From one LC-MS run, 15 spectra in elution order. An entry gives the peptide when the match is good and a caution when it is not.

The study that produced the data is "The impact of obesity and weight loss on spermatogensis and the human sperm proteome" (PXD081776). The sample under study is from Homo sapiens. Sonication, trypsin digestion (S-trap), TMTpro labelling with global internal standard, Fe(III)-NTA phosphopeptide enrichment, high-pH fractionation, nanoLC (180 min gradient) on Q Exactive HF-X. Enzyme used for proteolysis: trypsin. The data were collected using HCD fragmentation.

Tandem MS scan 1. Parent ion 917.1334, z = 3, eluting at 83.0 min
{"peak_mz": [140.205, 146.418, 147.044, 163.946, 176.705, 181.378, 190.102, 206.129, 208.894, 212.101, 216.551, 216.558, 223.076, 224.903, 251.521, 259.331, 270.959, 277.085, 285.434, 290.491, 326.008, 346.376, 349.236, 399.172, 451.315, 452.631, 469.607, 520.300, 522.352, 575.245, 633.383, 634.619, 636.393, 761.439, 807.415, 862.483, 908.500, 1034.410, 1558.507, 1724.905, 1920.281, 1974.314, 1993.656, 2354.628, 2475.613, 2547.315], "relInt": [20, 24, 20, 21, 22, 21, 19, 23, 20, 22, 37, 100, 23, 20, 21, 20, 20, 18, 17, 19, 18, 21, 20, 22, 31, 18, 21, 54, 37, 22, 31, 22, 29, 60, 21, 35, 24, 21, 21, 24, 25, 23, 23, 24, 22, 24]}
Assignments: 451.315 = y1 +K(tmtpro) | 522.352 = y2 +A | 636.393 = y3 +N | 908.500 = y6 +SGQ | 520.300 = b2 +(tmtpro)-SQ | 633.383 = b3 +I | 761.439 = b4 +Q | 862.483 = b5 +T
Putative IDs:
* (tmtpro)-SQIQTPNPNQDQWSGQNAK(tmtpro), probable
Matched intensity: 25% | Taxon: Homo sapiens | Order not fixed by the main ion series: S1-Q2, P6-W13, S14-Q16

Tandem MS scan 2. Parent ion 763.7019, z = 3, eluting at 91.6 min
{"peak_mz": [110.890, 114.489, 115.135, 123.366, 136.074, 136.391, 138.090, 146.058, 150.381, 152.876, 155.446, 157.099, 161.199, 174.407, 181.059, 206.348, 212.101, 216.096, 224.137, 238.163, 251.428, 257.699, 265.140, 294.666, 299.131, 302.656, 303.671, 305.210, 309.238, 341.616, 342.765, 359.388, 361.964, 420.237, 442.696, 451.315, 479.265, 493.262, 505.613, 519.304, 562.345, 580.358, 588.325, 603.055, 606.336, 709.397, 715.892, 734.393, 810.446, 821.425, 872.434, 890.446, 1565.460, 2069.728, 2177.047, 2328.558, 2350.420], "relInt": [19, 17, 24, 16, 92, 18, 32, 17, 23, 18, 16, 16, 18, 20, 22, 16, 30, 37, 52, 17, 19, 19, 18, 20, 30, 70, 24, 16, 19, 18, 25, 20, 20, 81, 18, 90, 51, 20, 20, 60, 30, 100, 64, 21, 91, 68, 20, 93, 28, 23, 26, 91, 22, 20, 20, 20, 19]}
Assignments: 451.315 = y1 +K(tmtpro) | 580.358 = y2 +E | 709.397 = y3 +E | 810.446 = y4 +T | 420.237 = b1 +(tmtpro)-D | 519.304 = b2 +V | 606.336 = b3 +S | 734.393 = b4 +Q | 821.425 = b5 +S | 562.345 = y2-H2O | 588.325 = b3-H2O | 890.446 = b6-H3PO4 | 216.096 = internal SQ | 136.074 = immonium Y | 305.210 = cleaved tag
Putative IDs:
* (tmtpro)-DVSQSS(ph)IYSQTEEK(tmtpro), uncertain
* (tmtpro)-DVSQSSIYS(ph)QTEEK(tmtpro), outside chance
* (tmtpro)-DVSQS(ph)SIYSQTEEK(tmtpro), outside chance
The peaks do not settle the modification site.
Taxon: Homo sapiens

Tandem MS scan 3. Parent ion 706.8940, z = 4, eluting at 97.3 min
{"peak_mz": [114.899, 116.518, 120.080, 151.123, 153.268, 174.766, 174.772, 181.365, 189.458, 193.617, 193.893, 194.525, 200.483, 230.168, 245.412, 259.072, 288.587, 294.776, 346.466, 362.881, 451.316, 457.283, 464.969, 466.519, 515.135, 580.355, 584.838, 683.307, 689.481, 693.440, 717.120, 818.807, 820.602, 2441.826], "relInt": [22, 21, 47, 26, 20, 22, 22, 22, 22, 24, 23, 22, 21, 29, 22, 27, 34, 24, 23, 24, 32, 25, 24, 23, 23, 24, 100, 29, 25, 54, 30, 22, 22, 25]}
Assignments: 451.316 = y1 +K(tmtpro) | 580.355 = y2 +E | 693.440 = y3 +I | 584.838 = b5 2+ | 120.080 = immonium F
Putative IDs:
* (tmtpro)-STQK(tmtpro)DVSQSSISFQIEK(tmtpro), favoured

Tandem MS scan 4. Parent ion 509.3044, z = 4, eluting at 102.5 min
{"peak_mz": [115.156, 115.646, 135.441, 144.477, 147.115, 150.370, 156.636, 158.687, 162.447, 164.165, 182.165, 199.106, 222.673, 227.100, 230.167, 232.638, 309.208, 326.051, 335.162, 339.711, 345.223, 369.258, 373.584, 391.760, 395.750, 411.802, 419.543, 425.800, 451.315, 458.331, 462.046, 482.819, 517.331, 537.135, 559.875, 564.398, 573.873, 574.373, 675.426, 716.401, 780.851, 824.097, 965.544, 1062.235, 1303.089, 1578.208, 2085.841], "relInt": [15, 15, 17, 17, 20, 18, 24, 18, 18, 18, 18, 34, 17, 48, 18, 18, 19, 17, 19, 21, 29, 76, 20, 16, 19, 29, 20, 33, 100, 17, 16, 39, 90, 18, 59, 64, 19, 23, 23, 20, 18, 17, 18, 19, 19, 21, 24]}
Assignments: 451.315 = y1 +K(tmtpro) | 564.398 = y2 +I | 395.750 = y4 2+ +PE | 369.258 = b1 2+ +(tmtpro)-K(tmtpro) | 425.800 = b2 2+ +I | 482.819 = b3 2+ +N | 675.426 = y3-H2O | 517.331 = b4-H3PO4 2+ | 573.873 = b5-H3PO4 2+ | 574.373 = b5-H3PO4 2+ isotope
Putative IDs:
* (tmtpro)-K(tmtpro)INS(ph)LPEIK(tmtpro), secure
Matched intensity: 38% | Taxon: Homo sapiens | Order not fixed by the main ion series: S4-L5, P6-E7

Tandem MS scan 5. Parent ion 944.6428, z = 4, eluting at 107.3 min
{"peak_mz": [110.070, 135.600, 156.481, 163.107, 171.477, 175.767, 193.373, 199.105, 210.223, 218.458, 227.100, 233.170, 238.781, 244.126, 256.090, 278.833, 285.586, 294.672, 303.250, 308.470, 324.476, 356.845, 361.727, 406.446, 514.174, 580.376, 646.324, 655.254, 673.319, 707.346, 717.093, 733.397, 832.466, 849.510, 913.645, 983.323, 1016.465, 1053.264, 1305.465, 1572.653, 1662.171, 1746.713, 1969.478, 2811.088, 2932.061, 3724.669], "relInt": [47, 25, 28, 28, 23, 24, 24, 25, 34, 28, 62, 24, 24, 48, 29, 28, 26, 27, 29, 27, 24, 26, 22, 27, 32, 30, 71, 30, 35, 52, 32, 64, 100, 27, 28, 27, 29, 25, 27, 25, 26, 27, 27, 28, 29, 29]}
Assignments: 244.126 = y2 +PQ | 646.324 = y6 | 1016.465 = y10 | 733.397 = b4 | 832.466 = b5 +V | 227.100 = y2-NH3 | 110.070 = immonium H
Putative IDs:
* (tmtpro)-LEEGVAS(ph)DEEAEEAQPGSGPS(ph)PEPEGSPPAHPQ, uncertain
* (tmtpro)-LEEGVAS(ph)DEEAEEAQPGS(ph)GPSPEPEGSPPAHPQ, outside chance
The peaks do not settle the modification site.

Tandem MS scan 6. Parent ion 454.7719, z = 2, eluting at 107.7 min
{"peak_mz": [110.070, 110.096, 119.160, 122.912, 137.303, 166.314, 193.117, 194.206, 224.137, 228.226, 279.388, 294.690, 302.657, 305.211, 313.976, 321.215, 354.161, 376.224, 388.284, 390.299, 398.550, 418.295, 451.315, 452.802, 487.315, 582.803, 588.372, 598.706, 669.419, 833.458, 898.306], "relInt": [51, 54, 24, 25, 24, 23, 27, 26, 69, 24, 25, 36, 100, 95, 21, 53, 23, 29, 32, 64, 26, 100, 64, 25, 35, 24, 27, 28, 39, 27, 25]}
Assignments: none made
Putative IDs: unassigned

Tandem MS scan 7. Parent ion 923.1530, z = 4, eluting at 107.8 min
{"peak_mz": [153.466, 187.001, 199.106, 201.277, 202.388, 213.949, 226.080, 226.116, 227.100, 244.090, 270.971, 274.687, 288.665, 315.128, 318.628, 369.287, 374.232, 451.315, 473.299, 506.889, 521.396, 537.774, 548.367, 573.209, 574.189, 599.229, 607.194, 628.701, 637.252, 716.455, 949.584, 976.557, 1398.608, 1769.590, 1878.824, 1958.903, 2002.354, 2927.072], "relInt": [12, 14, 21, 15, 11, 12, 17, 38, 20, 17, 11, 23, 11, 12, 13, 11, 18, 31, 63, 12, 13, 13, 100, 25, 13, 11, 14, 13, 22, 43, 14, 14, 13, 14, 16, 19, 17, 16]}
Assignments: 451.315 = y1 +K(tmtpro) | 548.367 = y2 +P | 274.687 = y2 2+ | 716.455 = y4 +PA | 473.299 = b2-H3PO4 | 315.128 = internal NEA | 574.189 = internal PC(cam)DSN
Putative IDs:
* (tmtpro)-S(ph)VPC(cam)DSNEANEMMPETPTGDSDPQPAPK(tmtpro), uncertain

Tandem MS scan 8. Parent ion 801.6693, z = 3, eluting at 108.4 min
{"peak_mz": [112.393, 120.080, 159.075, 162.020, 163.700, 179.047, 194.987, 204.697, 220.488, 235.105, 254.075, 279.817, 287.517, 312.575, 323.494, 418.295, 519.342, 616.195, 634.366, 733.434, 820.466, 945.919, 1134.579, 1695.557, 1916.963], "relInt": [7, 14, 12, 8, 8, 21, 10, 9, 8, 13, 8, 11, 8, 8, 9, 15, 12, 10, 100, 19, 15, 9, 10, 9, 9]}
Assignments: 179.047 = y1 +C(cam) | 418.295 = b1 +(tmtpro)-L | 519.342 = b2 +T | 634.366 = b3 +D | 733.434 = b4 +V | 820.466 = b5 +S | 1134.579 = b8 +AQD | 159.075 = internal SA | 120.080 = immonium F
Putative IDs:
* (tmtpro)-LTDVSAQDFS(ph)M(ox)RPSSSDC(cam), outside chance
* (tmtpro)-LTDVSAQDFSM(ox)RPSS(ph)SDC(cam), outside chance
* (tmtpro)-LTDVSAQDFSM(ox)RPSSS(ph)DC(cam), outside chance
* (tmtpro)-LTDVSAQDFSM(ox)RPS(ph)SSDC(cam), outside chance
The peaks do not settle the modification site.
Taxon: Homo sapiens

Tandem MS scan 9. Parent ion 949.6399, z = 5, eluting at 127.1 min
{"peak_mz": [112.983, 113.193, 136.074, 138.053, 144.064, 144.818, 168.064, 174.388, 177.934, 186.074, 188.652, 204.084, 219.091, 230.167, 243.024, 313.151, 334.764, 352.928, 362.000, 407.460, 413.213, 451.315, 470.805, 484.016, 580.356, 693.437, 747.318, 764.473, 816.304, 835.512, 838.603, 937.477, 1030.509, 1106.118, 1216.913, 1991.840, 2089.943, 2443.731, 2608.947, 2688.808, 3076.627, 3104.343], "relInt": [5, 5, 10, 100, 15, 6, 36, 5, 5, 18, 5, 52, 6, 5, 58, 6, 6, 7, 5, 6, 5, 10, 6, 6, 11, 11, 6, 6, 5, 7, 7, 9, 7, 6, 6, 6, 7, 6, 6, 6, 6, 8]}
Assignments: 451.315 = y1 +K(tmtpro) | 580.356 = y2 +E | 693.437 = y3 +I | 764.473 = y4 +A | 835.512 = y5 +A | 136.074 = immonium Y
Putative IDs:
* (tmtpro)-YFFSFC(cam)FFMTLGC(cam)VYC(cam)SYGSWDLFREAYAAIEK(tmtpro), uncertain

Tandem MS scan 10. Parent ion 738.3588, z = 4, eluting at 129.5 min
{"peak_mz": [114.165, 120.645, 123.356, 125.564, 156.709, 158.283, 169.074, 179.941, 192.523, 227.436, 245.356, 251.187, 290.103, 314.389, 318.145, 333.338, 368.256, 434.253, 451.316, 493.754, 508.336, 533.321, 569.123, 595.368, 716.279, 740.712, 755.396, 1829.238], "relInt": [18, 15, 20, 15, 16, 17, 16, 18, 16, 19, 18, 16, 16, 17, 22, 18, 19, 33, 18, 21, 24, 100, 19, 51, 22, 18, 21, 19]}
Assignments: 451.316 = y1 +K(tmtpro) | 508.336 = y2 +G | 595.368 = y3 +S | 755.396 = y4 +C(cam) | 434.253 = b1 +(tmtpro)-E | 533.321 = b2 +V | 318.145 = internal M(ox)VA
Putative IDs:
* (tmtpro)-EVPS(ph)SEAAEDVM(ox)VAAPLVC(cam)SGK(tmtpro), uncertain
* (tmtpro)-EVPSS(ph)EAAEDVM(ox)VAAPLVC(cam)SGK(tmtpro), uncertain
The peaks do not settle the modification site.
Taxon: Homo sapiens

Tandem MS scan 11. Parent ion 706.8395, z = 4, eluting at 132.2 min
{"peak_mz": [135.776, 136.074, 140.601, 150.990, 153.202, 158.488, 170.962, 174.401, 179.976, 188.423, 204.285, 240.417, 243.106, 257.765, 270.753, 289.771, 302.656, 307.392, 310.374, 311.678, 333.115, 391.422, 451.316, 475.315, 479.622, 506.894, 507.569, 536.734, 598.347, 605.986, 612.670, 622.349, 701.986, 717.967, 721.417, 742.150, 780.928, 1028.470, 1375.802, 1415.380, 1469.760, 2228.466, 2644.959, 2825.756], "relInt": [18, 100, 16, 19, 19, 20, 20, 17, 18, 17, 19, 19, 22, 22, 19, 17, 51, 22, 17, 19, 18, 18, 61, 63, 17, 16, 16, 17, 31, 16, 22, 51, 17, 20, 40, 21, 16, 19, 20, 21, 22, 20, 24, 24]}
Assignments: none made
Putative IDs: no confident match

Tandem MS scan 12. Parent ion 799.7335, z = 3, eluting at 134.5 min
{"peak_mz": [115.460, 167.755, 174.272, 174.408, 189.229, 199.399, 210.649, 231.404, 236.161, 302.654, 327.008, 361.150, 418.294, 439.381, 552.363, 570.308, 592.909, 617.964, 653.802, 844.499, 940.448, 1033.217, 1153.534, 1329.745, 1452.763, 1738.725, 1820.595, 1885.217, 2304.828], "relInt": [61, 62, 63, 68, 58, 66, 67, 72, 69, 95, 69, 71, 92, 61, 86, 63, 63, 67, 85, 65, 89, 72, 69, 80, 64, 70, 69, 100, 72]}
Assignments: 552.363 = y2 +TK(tmtpro) | 418.294 = b1 +(tmtpro)-L | 940.448 = b5
Putative IDs:
* (tmtpro)-LYEDDET(ph)PGALSGLTK(tmtpro), outside chance
* (tmtpro)-LYEDDETPGALS(ph)GLTK(tmtpro), outside chance
The peaks do not settle the modification site.

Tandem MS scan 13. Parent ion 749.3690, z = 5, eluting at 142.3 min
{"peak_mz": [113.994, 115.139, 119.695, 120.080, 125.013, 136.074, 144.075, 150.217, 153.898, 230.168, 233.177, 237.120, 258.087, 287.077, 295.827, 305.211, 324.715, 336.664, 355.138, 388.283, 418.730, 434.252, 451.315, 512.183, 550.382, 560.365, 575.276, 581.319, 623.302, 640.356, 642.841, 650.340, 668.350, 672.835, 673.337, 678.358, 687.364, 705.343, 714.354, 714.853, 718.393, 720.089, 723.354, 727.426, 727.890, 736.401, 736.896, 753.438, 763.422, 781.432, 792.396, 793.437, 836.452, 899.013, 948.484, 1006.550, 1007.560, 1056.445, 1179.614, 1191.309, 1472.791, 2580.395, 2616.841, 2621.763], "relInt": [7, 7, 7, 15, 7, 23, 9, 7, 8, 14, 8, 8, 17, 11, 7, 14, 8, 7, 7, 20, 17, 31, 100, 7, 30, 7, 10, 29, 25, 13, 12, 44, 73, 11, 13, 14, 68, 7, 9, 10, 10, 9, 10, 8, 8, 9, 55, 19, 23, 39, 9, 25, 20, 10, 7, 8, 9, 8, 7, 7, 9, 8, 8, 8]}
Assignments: 451.315 = y1 +K(tmtpro) | 550.382 = y2 +V | 434.252 = b1 +(tmtpro)-E | 581.319 = b2 +F | 668.350 = b3 +S | 781.432 = b4 +L | 836.452 = y5-H3PO4 | 418.730 = y5-H3PO4 2+ | 1006.550 = y7-H3PO4 | 650.340 = b3-H2O | 763.422 = b4-H2O | 640.356 = a3 | 753.438 = a4 | 258.087 = internal PC(cam) | 355.138 = internal PPC(cam) | 792.396 = internal DEK(tmtpro)D | 120.080 = immonium F | 136.074 = immonium Y | 305.211 = cleaved tag | 1007.560 = y7-H3PO4 isotope
Putative IDs:
* (tmtpro)-EFSLPPC(cam)VDEK(tmtpro)DVTYSYGLGS(ph)C(cam)VK(tmtpro), probable
Matched intensity: 50% | Taxon: Homo sapiens | Order not fixed by the main ion series: P5-C22

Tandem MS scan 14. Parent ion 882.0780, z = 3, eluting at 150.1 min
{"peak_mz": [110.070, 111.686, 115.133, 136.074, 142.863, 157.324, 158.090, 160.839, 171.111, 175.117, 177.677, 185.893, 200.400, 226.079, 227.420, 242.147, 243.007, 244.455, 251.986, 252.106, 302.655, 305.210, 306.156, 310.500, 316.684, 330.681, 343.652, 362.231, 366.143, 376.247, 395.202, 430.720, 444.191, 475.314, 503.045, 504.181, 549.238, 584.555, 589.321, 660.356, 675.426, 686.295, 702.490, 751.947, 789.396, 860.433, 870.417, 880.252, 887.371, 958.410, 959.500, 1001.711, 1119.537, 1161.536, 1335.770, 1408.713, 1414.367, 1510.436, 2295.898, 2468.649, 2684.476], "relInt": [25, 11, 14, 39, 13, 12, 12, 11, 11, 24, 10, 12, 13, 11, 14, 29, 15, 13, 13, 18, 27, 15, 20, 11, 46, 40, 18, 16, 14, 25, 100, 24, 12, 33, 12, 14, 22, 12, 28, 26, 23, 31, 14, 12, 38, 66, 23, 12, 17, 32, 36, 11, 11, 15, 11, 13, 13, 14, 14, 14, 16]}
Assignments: 175.117 = y1 +R | 306.156 = y2 +M | 549.238 = y4 +NE | 686.295 = y5 +H | 343.652 = y5 2+ | 870.417 = y7 +AI | 1161.536 = y9 +YQ | 362.231 = b1 +(tmtpro)-G | 887.371 = b6 | 958.410 = b7 +A | 158.090 = y1-NH3 | 589.321 = b4-H3PO4 | 660.356 = b5-H3PO4 | 789.396 = b6-H3PO4 | 860.433 = b7-H3PO4 | 959.500 = b8-H3PO4 | 110.070 = immonium H | 136.074 = immonium Y | 305.210 = cleaved tag
Putative IDs:
* (tmtpro)-GTGS(ph)AEAVLQNAYQAIHNEMR, favoured
* (tmtpro)-GT(ph)GSAEAVLQNAYQAIHNEMR, outside chance
The peaks do not settle the modification site.
Taxon: Homo sapiens

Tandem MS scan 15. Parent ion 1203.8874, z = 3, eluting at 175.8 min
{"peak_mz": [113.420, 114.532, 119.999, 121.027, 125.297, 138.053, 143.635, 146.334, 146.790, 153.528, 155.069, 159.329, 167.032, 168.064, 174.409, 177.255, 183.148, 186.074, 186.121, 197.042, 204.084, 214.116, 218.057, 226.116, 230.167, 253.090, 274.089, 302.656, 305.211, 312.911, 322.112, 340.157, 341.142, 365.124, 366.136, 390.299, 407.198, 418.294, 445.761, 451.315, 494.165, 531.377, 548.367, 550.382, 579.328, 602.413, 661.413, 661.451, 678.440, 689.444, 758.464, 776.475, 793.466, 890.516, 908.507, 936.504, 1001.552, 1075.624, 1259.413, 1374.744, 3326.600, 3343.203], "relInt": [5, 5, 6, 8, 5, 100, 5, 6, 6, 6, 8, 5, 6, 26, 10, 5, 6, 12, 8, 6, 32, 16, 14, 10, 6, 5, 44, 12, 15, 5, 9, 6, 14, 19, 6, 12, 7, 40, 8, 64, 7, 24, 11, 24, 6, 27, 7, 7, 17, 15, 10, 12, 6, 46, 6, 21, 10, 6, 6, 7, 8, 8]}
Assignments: 451.315 = y1 +K(tmtpro) | 550.382 = y2 +V | 678.440 = y3 +Q | 793.466 = y4 +D | 890.516 = y5 +P | 445.761 = y5 2+ | 418.294 = b1 +(tmtpro)-I | 531.377 = b2 +L | 602.413 = b3 +A | 689.444 = b4 +S | 776.475 = b5 +S | 936.504 = b6 +C(cam) | 661.413 = y3-NH3 | 1001.552 = y6-H2O | 758.464 = b5-H2O | 390.299 = a1 | 661.451 = a4 | 908.507 = a6 | 341.142 = internal PDQ | 365.124 = internal C(cam)GF | 494.165 = internal C(cam)GFE | 305.211 = cleaved tag
Putative IDs:
* (tmtpro)-ILASSC(cam)C(cam)S(ph)S(ph)NILGSVNVC(cam)GFEPDQVK(tmtpro), uncertain
* (tmtpro)-ILASSC(cam)C(cam)S(ph)SNILGS(ph)VNVC(cam)GFEPDQVK(tmtpro), outside chance
* (tmtpro)-ILASSC(cam)C(cam)SS(ph)NILGS(ph)VNVC(cam)GFEPDQVK(tmtpro), outside chance
The peaks do not settle the modification site.
Taxon: Homo sapiens